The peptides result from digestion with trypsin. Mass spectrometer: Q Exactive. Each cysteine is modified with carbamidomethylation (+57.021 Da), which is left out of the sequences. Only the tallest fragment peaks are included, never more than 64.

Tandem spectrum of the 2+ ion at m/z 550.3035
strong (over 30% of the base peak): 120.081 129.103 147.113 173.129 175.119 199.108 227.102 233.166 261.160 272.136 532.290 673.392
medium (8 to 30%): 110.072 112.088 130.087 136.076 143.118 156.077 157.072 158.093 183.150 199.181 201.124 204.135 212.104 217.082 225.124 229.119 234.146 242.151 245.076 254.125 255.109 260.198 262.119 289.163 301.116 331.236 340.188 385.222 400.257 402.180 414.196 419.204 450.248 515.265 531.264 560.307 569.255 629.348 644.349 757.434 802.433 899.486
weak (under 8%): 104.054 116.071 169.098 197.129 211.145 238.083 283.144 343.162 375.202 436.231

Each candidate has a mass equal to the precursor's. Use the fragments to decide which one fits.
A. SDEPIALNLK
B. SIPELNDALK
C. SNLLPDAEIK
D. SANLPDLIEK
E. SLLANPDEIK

B

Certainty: very strong, 99%
Peak annotations: 173.129 = a2, 129.103 = y1-H2O, 673.392 = y6, 147.113 = y1, 802.433 = y7, 130.087 = y1-NH3, 450.248 = y8 2+, 899.486 = y8, 201.124 = b2, 340.188 = internal IPE, 569.255 = internal PELND, 560.307 = y5, 331.236 = y3, 301.116 = internal NDA, 260.198 = y2, 343.162 = internal LND